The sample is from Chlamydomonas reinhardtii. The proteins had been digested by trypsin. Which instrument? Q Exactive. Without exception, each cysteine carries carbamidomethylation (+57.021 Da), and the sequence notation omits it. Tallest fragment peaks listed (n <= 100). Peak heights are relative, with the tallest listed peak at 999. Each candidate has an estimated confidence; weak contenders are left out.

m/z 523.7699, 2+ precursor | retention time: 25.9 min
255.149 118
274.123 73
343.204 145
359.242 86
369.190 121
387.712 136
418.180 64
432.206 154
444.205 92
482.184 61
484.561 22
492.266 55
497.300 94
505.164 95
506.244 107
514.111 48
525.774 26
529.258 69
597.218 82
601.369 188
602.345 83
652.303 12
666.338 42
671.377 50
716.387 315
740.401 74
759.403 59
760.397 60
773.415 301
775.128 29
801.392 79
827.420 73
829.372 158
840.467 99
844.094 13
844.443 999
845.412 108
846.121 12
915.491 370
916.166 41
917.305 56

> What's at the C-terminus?
Arginine, written R.

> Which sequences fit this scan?
1. MAAGDEILAR - 99%

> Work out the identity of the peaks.
* 274.12 = b3
* 359.24 = y3
* 601.37 = y5
* 716.39 = y6
* 773.42 = y7
* 801.39 = b8
* 827.42 = y8-NH3
* 844.44 = y8
* 915.49 = y9

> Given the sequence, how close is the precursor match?
Calculation gives m/z 523.7686, hence an error of +2.5 ppm.

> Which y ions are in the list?
y3, y5, y6, y7, y8 and y9.

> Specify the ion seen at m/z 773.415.
What appears at m/z 773.415 is y7, namely the last 7 residues (GDEILAR), charge 1+.